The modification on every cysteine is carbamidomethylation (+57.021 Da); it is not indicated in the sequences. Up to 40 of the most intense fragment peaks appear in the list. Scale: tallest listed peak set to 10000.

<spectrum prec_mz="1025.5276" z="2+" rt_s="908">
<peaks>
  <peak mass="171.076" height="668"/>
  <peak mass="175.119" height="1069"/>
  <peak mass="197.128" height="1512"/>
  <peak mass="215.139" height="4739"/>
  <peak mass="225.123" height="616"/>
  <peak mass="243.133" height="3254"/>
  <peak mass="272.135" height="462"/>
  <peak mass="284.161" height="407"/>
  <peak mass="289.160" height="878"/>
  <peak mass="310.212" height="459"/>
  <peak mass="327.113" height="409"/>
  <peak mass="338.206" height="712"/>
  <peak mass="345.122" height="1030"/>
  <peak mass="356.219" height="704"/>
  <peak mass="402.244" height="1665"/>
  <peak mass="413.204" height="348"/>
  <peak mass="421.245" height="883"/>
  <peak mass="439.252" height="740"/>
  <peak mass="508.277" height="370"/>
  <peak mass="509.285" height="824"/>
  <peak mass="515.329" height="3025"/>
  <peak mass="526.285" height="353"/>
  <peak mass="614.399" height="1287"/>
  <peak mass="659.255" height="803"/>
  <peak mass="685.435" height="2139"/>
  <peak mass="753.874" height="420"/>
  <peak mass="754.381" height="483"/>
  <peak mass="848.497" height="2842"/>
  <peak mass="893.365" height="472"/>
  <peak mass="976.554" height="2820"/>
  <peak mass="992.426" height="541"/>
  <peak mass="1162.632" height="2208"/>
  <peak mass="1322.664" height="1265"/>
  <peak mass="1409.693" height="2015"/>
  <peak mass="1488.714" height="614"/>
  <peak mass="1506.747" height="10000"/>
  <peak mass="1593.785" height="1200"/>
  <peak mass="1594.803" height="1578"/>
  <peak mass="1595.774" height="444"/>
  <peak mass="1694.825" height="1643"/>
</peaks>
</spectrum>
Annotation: y1 +R at 175.119, y2 +N at 289.160, y3 +L at 402.244, y4 +L at 515.329, y5 +V at 614.399, y6 +A at 685.435, y7 +Y at 848.497, y8 +Q at 976.554, y9 +W at 1162.632, y10 +C at 1322.664, y11 +S at 1409.693, y12 +P at 1506.747, y12++ at 753.874, y13 +S at 1593.785, y14 +T at 1694.825, b2 +EI at 243.133, b3 +L at 356.219, y2-NH3 at 272.135, b2-H2O at 225.123, b3-H2O at 338.206, b4-H2O at 439.252, b5-H2O at 526.285, a2 at 215.139, int. PSC-H2O at 327.113, int. PSC at 345.122, int. PSCWQ at 659.255, y12++ isotope at 754.381
Best match: EILTSPSCWQYAVLLNR [0.99]
Molecular formula: C92H144N24O27S | Monoisotopic mass: 2049.0353 Da | Precursor error: +2.6 ppm | Intensity explained: 84% | Measured neutral mass: 2049.041 Da | Residues the ladder does not order: E1-I2

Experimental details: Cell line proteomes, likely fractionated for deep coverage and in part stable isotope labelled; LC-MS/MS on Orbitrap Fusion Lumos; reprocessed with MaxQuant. Enzyme used for proteolysis: trypsin. The instrument used was Orbitrap Fusion Lumos.